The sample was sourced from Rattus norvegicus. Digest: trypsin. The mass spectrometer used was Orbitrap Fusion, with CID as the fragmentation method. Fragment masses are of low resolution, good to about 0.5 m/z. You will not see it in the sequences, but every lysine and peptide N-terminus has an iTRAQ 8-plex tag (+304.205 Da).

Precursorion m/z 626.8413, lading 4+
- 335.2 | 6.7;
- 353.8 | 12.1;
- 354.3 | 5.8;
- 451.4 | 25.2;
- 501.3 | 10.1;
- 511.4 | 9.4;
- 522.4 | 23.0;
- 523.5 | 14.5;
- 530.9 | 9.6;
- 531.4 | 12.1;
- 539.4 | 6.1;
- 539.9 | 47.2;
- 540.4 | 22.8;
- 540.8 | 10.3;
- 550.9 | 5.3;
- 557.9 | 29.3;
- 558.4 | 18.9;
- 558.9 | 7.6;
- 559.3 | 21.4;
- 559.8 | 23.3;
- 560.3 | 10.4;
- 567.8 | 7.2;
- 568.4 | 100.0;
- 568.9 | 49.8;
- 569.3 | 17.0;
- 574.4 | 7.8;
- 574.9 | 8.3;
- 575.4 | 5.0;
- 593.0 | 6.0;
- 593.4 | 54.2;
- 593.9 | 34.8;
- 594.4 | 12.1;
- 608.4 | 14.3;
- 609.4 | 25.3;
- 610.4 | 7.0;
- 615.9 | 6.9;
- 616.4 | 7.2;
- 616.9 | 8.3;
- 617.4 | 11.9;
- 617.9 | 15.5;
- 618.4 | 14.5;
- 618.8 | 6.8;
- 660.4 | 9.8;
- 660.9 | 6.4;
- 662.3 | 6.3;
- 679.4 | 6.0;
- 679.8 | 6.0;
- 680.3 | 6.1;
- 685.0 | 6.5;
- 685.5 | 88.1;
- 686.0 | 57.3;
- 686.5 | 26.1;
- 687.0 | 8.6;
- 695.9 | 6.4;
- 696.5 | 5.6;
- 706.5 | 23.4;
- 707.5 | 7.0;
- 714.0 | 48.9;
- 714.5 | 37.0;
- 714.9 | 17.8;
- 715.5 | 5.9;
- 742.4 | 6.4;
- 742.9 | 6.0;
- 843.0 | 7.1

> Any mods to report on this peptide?
No modification to report.

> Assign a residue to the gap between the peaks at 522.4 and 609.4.
That is a gap of 87.0, so it matches serine (S) (residue mass 87.0).

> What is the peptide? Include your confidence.
YVASYLLAALGGNSNPSAK
Confidence: 0.99

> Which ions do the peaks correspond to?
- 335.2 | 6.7 n/a;
- 353.8 | 12.1 y4²⁺;
- 354.3 | 5.8 n/a;
- 451.4 | 25.2 y1;
- 501.3 | 10.1 n/a;
- 511.4 | 9.4 y7²⁺;
- 522.4 | 23.0 y2;
- 523.5 | 14.5 n/a;
- 530.9 | 9.6 n/a;
- 531.4 | 12.1 n/a;
- 539.4 | 6.1 a2;
- 539.9 | 47.2 y8²⁺;
- 540.4 | 22.8 n/a;
- 540.8 | 10.3 n/a;
- 550.9 | 5.3 n/a;
- 557.9 | 29.3 n/a;
- 558.4 | 18.9 n/a;
- 558.9 | 7.6 n/a;
- 559.3 | 21.4 n/a;
- 559.8 | 23.3 n/a;
- 560.3 | 10.4 n/a;
- 567.8 | 7.2 n/a;
- 568.4 | 100.0 y9²⁺;
- 568.9 | 49.8 n/a;
- 569.3 | 17.0 n/a;
- 574.4 | 7.8 n/a;
- 574.9 | 8.3 n/a;
- 575.4 | 5.0 n/a;
- 593.0 | 6.0 n/a;
- 593.4 | 54.2 n/a;
- 593.9 | 34.8 n/a;
- 594.4 | 12.1 n/a;
- 608.4 | 14.3 n/a;
- 609.4 | 25.3 y3;
- 610.4 | 7.0 n/a;
- 615.9 | 6.9 n/a;
- 616.4 | 7.2 n/a;
- 616.9 | 8.3 n/a;
- 617.4 | 11.9 n/a;
- 617.9 | 15.5 n/a;
- 618.4 | 14.5 n/a;
- 618.8 | 6.8 n/a;
- 660.4 | 9.8 y11²⁺;
- 660.9 | 6.4 n/a;
- 662.3 | 6.3 n/a;
- 679.4 | 6.0 n/a;
- 679.8 | 6.0 n/a;
- 680.3 | 6.1 n/a;
- 685.0 | 6.5 n/a;
- 685.5 | 88.1 b10²⁺;
- 686.0 | 57.3 n/a;
- 686.5 | 26.1 n/a;
- 687.0 | 8.6 n/a;
- 695.9 | 6.4 y12²⁺;
- 696.5 | 5.6 n/a;
- 706.5 | 23.4 y4;
- 707.5 | 7.0 n/a;
- 714.0 | 48.9 b11²⁺;
- 714.5 | 37.0 n/a;
- 714.9 | 17.8 n/a;
- 715.5 | 5.9 n/a;
- 742.4 | 6.4 n/a;
- 742.9 | 6.0 n/a;
- 843.0 | 7.1 n/a

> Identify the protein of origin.
Large ribosomal subunit protein P2 (Rplp2, P02401), residues 3 to 21; the same sequence is also encoded elsewhere (other genes: 2).